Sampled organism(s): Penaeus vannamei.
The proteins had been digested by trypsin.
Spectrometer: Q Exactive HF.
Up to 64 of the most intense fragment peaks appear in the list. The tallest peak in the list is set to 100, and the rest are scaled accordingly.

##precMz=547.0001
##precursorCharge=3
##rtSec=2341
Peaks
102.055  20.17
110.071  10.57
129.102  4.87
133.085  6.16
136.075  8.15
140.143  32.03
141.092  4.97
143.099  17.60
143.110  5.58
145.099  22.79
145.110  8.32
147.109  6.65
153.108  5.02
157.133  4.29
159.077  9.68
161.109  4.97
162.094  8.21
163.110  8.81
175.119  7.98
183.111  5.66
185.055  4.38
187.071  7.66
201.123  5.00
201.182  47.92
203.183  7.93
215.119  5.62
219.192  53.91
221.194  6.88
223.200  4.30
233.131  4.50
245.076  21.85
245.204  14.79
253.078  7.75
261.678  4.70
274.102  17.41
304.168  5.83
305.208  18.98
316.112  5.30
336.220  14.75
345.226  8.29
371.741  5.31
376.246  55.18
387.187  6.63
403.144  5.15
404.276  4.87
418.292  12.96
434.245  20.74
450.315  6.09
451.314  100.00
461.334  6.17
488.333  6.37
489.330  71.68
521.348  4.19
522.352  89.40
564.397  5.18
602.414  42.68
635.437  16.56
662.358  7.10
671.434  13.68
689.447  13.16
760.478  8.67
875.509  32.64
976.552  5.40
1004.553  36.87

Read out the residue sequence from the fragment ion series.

The precursor has m/z 547.0001 and charge 3+, which gives a neutral mass of 1637.978 Da.

y series | from C-terminus | start H2O + H+ (19.018):
y1 451.314: +432.296 = K(+304.21)
y2 522.352: +71.038 = A
y3 635.437: +113.085 = L/I
Difference between MH+ and the last y ion: 1003.55 = an open gap

b ions, from the N-terminus, starting at a proton (1.007):
b1 376.246: +375.239 = A with the terminal +304.21
b2 489.330: +113.084 = L/I
b3 602.414: +113.084 = L/I
b4 689.447: +87.033 = S
b5 760.478: +71.031 = A
b6 875.509: +115.031 = D
b7 1004.553: +129.044 = E
Going from the last b ion to the whole peptide (MH+ minus water): 616.42 = an open gap

Match: (+304.21)-AIISADELAK(+304.21), calculated mass 1637.981 Da. The mass differences alone cannot distinguish L from I.

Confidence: 0.99
Fragment matches:
- 451.314: y1
- 522.352: y2
- 261.678: y2 2+
- 635.437: y3
- 376.246: b1
- 489.330: b2
- 602.414: b3
- 689.447: b4
- 760.478: b5
- 875.509: b6
- 1004.553: b7
- 671.434: b4-H2O
- 461.334: a2
- 976.552: a7
- 159.077: SA internal
- 183.111: IS-H2O internal
- 187.071: AD internal
- 201.123: IS internal
- 245.076: DE internal
- 274.102: SAD internal
- 316.112: ADE internal
- 387.187: ISAD internal
- 403.144: SADE internal
- 102.055: imm. E
- 305.208: tag ion